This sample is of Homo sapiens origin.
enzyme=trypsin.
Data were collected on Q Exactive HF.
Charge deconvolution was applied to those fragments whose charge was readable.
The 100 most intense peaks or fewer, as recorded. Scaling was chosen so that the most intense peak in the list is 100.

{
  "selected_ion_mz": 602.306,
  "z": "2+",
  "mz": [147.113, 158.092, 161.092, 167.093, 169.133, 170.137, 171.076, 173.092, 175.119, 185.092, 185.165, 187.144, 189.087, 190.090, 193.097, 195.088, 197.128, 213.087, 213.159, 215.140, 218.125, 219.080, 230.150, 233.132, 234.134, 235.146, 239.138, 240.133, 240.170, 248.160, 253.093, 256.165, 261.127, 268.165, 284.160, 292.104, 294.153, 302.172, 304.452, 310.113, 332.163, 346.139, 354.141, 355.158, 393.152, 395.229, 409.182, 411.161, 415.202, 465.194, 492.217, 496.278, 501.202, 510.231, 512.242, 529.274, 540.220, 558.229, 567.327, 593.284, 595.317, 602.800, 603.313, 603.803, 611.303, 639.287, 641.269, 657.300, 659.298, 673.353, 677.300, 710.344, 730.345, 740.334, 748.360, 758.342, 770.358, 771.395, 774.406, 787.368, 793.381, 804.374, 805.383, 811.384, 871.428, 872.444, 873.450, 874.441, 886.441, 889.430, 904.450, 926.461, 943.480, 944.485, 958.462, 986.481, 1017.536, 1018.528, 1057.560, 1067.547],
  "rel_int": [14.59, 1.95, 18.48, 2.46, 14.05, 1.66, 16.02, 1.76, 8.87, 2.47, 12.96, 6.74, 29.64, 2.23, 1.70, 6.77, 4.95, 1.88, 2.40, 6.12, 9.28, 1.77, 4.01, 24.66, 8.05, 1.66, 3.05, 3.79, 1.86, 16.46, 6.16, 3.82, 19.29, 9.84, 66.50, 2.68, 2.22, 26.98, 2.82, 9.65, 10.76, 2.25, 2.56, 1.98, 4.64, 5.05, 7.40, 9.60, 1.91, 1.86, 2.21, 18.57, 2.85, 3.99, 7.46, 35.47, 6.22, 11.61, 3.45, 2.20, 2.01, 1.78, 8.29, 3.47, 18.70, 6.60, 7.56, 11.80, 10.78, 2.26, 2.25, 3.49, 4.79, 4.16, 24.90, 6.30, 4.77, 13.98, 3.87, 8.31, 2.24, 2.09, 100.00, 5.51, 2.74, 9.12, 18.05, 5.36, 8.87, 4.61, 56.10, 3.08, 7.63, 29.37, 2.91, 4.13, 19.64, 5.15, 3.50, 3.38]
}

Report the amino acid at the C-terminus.
Arginine, R.

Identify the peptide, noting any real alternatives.
#1 M[+15.9949]LATLEPEQR | 0.99

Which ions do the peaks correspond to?
529.27  y4
233.13  a2
261.13  b2
771.40  y6
332.16  b3
268.17  b3-CH4SO
872.44  y7
175.12  y1
234.13  a2 M+1
943.48  y8
512.24  y4-NH3
197.13  b2-CH4SO
926.46  y8-NH3
158.09  y1-NH3
415.20  b4-H2O